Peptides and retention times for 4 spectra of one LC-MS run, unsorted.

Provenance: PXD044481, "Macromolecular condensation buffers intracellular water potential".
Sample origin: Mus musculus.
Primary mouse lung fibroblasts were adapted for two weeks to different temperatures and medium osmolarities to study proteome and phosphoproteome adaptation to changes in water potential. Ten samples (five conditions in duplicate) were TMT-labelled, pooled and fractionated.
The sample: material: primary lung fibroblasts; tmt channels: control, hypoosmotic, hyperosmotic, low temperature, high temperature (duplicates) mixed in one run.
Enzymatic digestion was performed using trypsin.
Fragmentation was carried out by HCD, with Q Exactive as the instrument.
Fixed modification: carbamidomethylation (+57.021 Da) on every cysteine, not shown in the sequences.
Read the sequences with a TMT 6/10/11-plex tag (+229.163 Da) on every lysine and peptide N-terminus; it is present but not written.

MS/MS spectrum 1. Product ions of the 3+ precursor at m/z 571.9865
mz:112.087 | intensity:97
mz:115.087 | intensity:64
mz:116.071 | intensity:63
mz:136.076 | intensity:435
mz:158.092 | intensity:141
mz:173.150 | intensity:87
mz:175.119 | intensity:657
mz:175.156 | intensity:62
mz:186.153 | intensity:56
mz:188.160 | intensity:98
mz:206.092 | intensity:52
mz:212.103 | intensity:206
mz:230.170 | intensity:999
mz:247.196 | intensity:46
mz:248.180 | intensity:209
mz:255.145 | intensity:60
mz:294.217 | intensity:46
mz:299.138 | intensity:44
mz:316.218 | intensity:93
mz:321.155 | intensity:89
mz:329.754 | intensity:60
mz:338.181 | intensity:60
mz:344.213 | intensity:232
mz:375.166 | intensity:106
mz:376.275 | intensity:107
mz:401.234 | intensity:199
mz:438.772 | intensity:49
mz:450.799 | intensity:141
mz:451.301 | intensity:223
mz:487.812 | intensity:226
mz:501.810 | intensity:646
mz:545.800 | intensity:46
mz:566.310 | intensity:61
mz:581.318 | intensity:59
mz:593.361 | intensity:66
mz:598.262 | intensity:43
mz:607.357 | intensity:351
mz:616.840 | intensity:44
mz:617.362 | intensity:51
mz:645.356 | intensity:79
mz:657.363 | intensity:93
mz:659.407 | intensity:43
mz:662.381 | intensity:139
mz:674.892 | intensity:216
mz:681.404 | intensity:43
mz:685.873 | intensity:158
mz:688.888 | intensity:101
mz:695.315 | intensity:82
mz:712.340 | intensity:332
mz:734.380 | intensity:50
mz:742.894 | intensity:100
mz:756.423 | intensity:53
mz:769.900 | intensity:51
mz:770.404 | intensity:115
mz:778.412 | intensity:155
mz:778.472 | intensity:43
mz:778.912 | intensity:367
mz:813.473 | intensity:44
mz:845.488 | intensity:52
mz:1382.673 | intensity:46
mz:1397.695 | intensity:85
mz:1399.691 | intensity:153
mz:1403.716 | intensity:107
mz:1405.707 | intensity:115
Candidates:
1. NGPFKPNYYR	confident
Identified fragments: 230.170 (intact tag); 175.119 (y1); 501.810 (b5++); 136.076 (imm. Y); 607.357 (b7++); 712.340 (y5); 344.213 (b1); 212.103 (int PN); 401.234 (b2); 685.873 (y9++); 158.092 (y1-NH3); 375.166 (int PNY); 688.888 (b8++); 112.087 (imm. R-NH3); 657.363 (y8++); 316.218 (a1); 321.155 (y2-NH3); 695.315 (y5-NH3); 645.356 (b4); 566.310 (parent-NH3+++); 338.181 (y2); 617.362 (a4); 659.407 (int GPFK); 598.262 (y4-NH3)
RT (min): 75.3

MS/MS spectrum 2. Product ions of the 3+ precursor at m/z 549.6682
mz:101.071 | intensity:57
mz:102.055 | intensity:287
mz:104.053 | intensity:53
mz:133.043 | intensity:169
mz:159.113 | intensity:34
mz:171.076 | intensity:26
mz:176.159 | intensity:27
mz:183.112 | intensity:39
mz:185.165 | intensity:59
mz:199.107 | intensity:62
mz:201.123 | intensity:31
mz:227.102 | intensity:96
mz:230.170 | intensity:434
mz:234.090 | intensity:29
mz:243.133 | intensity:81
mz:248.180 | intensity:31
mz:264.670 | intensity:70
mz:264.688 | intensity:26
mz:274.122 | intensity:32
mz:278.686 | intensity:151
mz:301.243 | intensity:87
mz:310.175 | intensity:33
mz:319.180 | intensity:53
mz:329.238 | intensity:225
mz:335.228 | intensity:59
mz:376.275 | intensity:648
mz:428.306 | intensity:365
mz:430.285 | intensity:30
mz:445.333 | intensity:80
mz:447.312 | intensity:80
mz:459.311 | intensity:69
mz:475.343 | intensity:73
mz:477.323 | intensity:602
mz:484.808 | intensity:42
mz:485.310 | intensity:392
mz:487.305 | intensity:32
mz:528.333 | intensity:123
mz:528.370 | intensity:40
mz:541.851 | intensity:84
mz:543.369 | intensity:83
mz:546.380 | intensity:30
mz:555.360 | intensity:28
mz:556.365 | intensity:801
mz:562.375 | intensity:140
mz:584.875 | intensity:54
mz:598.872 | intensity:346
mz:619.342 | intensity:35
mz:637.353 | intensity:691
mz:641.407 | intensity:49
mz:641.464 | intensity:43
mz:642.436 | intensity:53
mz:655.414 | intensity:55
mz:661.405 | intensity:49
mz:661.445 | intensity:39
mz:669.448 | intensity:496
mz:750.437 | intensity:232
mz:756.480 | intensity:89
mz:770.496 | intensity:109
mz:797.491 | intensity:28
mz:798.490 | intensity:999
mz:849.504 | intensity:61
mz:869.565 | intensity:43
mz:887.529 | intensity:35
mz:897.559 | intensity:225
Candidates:
1. VVQLEVLCTK	confident
Identified fragments: 798.490 (b5); 556.365 (b3); 637.353 (y3); 376.275 (y1); 477.323 (y2); 669.448 (b4); 230.170 (intact tag); 428.306 (b2); 102.055 (imm. E); 750.437 (y4); 329.238 (b1); 897.559 (b6); 133.043 (imm. C(cam)); 770.496 (a5); 301.243 (a1); 243.133 (int LE); 459.311 (y2-H2O); 849.504 (y5); 101.071 (imm. Q); 319.180 (y3++); 869.565 (a6); 528.370 (a3); 619.342 (y3-H2O); 310.175 (y3-H2O++); 274.122 (int LC)
RT (min): 128.2

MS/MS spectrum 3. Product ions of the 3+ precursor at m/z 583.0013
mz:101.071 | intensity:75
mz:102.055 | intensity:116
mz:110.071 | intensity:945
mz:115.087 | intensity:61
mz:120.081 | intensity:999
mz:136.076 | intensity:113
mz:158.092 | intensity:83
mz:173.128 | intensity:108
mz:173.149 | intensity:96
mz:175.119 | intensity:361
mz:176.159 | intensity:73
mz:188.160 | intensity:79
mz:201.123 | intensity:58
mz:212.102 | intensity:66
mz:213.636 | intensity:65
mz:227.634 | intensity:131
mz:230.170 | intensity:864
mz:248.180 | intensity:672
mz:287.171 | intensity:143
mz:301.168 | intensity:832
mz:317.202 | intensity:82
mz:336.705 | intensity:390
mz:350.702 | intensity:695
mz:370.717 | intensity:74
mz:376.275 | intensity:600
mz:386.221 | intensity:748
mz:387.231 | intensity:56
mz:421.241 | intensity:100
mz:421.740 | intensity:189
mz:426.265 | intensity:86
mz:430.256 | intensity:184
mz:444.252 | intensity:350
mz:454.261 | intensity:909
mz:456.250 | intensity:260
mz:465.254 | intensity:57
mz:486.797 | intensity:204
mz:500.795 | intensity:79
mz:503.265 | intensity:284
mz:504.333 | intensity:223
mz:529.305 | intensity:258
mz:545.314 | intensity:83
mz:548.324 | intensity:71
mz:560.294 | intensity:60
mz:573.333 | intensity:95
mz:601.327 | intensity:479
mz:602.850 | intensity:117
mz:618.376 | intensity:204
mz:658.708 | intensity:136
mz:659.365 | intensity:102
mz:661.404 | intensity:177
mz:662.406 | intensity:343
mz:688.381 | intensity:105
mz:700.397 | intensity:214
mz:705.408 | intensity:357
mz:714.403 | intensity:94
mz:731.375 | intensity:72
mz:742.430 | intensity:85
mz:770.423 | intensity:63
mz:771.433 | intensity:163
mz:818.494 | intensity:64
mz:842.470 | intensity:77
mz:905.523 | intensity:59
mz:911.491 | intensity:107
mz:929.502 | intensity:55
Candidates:
1. SHFVAASLSNQK	confident
Identified fragments: 120.081 (imm. F); 110.071 (imm. H); 454.261 (b2); 230.170 (intact tag); 301.168 (b3++); 386.221 (b5++); 350.702 (b4++); 376.275 (y1); 601.327 (b3); 705.408 (y4); 456.250 (b7-H2O++); 504.333 (y2); 700.397 (b4); 618.376 (y3); 421.740 (b6++); 771.433 (b5); 227.634 (b2++); 173.128 (int SL-CO); 911.491 (b7-H2O); 688.381 (y4-NH3); 573.333 (a3); 426.265 (a2); 317.202 (b1); 842.470 (b6); 101.071 (imm. Q); 818.494 (y5); 905.523 (y6); 201.123 (int SL); 465.254 (b7++); 929.502 (b7)
RT (min): 75.4

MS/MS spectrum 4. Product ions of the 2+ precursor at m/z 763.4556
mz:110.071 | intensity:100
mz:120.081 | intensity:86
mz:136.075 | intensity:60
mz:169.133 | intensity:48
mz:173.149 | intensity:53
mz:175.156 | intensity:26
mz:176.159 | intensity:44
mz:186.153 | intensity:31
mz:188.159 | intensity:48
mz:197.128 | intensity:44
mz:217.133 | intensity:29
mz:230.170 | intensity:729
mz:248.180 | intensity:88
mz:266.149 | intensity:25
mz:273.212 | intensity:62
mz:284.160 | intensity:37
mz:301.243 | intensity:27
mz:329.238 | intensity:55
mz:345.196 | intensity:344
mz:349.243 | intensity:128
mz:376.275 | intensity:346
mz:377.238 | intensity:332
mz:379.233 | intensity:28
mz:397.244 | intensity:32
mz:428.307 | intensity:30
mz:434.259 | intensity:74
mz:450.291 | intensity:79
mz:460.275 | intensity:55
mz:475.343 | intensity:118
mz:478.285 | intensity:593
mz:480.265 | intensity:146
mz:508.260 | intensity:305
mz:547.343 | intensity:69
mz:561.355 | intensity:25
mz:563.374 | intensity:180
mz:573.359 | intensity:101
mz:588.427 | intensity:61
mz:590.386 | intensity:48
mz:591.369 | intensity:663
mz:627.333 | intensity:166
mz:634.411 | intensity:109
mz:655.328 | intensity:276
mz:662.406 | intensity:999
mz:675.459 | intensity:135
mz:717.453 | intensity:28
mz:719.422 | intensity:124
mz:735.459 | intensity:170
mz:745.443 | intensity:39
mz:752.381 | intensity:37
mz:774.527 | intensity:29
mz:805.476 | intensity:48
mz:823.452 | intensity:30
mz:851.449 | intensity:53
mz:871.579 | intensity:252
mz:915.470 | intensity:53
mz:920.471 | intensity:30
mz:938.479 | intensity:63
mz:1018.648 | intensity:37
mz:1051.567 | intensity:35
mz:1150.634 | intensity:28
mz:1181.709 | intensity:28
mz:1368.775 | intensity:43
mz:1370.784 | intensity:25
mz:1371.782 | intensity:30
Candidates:
1. DYFPVSLVK	confident
Identified fragments: 230.170 (intact tag); 376.275 (y1); 345.196 (b1); 508.260 (b2); 655.328 (b3); 871.579 (y6); 627.333 (a3); 480.265 (a2); 675.459 (y4); 475.343 (y2); 120.081 (imm. F); 938.479 (b6); 588.427 (y3); 136.075 (imm. Y); 851.449 (b5); 169.133 (int PV-CO); 197.128 (int PV); 752.381 (b4); 284.160 (int PVS); 1018.648 (y7); 1051.567 (b7); 397.244 (int PVSL); 920.471 (b6-H2O); 823.452 (a5); 774.527 (y5); 1181.709 (y8); 1150.634 (b8); 266.149 (int PVS-H2O)
RT (min): 139.5